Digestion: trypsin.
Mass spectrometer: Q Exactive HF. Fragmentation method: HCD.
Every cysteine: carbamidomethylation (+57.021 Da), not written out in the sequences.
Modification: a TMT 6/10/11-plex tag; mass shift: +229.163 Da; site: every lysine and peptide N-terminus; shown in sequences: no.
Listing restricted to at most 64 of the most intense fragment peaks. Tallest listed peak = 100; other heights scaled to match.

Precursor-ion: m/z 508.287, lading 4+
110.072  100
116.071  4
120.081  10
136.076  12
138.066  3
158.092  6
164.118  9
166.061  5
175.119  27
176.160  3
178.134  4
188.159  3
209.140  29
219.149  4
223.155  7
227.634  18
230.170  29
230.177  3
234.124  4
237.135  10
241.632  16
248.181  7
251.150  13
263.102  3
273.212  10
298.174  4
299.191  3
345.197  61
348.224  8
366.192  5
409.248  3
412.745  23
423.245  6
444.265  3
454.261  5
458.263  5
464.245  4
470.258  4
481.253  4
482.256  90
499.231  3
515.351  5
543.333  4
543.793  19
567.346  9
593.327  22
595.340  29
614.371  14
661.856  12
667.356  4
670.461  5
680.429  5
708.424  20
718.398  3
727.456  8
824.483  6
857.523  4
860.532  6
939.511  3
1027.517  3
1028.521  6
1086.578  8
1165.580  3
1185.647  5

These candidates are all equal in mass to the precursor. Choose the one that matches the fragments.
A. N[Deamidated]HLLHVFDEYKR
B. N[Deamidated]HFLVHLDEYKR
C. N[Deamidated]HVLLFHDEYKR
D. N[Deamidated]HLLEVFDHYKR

Pick A, N[Deamidated]HLLHVFDEYKR. The matched b and y ions number 19 for A, 11 for B, 10 for C and 11 for D.

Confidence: 99%
Ion assignments:
* 110.072 = immonium H
* 120.081 = immonium F
* 136.076 = immonium Y
* 158.092 = y1-NH3
* 175.119 = y1
* 209.140 = internal HV-CO
* 223.155 = internal HL-CO
* 230.170 = intact tag
* 237.135 = internal HV
* 241.632 = b2 2+
* 251.150 = internal HL
* 263.102 = internal FD
* 298.174 = b3 2+
* 345.197 = b1
* 348.224 = y3 2+
* 412.745 = y4 2+
* 423.245 = b5 2+
* 454.261 = a2
* 464.245 = b2-H2O
* 470.258 = y5 2+
* 482.256 = b2
* 499.231 = internal HVFD
* 515.351 = y2-NH3
* 543.793 = y6 2+
* 567.346 = a3
* 593.327 = y7 2+
* 595.340 = b3
* 661.856 = y8 2+
* 680.429 = a4
* 708.424 = b4
* 718.398 = y9 2+
* 824.483 = y4
* 939.511 = y5
* 1086.578 = y6
* 1185.647 = y7